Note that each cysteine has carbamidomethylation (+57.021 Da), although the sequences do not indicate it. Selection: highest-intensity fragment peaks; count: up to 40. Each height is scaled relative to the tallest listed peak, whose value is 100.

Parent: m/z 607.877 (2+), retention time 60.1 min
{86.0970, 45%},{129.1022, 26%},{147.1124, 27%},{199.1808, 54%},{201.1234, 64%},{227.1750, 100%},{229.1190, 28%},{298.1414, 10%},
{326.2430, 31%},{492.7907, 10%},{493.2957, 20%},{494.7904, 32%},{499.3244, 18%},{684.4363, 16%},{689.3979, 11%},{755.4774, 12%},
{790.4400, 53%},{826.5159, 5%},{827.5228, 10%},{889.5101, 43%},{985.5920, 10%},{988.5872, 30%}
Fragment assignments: 86.0970: imm(L/I), 129.1022: y1-H2O+, 147.1124: y1+, 199.1808: a2+, 201.1234: internal VT, 227.1750: b2+, 326.2430: b3+, 494.7904: y11++, 689.3979: y8+, 790.4400: y9+, 889.5101: y10+
Top hit: ILVVTSGKGGVGK
Estimated probability: 0.45
Competing matches: IIVVTSGKGGVGK (0.45)
Mass alone cannot separate the I and L versions.
Observed mass: 1213.739 Da
Probably co-isolated: DLSAAAGKPVGVK/2 at m/z 606.85, with 229.1190: b2+, 499.3244: y5+, 684.4363: y7+, 755.4774: y8+, 826.5159: y9+

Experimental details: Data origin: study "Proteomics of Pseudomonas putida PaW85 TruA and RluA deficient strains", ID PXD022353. The specimen is from Pseudomonas putida KT2440. Recorded for this sample: strain: PaW85 (KT2440 isogenic); material: whole cells; genotype: wild type; medium: M9 glucose + casamino acids; time: mid-log phase. Digested with trypsin. Note that the instrument was LTQ Orbitrap XL.